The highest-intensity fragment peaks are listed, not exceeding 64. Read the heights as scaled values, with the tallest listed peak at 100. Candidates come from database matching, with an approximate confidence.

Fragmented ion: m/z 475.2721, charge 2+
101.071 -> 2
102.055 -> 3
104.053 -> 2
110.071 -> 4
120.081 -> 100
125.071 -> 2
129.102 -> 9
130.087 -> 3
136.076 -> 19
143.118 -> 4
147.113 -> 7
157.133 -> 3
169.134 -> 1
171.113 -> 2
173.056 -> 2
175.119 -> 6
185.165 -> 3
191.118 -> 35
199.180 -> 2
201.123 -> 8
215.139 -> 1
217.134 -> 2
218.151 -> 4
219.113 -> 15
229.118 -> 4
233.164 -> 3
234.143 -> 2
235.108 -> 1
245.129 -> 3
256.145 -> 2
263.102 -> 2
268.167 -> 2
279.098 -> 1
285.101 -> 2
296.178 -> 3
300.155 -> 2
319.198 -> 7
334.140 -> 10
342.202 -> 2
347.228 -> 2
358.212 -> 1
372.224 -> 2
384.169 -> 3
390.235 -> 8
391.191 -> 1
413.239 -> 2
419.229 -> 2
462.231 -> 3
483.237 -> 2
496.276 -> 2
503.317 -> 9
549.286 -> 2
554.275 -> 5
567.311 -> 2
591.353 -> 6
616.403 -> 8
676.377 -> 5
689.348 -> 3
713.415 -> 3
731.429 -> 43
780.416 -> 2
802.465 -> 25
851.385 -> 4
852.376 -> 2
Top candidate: FADLLATAK (almost certain)
Calculated monoisotopic mass: 948.5280 Da | Mass error: +1.7 ppm | Explained intensity: 71% | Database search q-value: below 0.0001 | Order not fixed by the main ion series: none
Fragment assignments: F immonium = 120.081; y7 = 731.429; a2 = 191.118; y8 = 802.465; b2 = 219.113; b3 = 334.140; y1-H2O = 129.102; y5 = 503.317; y6 = 616.403; y2-NH3 = 201.123; y4 = 390.235; y1 = 147.113; y3 = 319.198; internal DL = 229.118; y2 = 218.151; y1-NH3 = 130.087; y7-H2O = 713.415; internal DLL = 342.202; internal ADLL = 413.239; y4-H2O = 372.224; internal ADL = 300.155

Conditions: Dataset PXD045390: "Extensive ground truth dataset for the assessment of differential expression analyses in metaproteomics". The proteins were cleaved with trypsin. The fragmentation method was HCD, and the measurements were made on Orbitrap Exploris 480.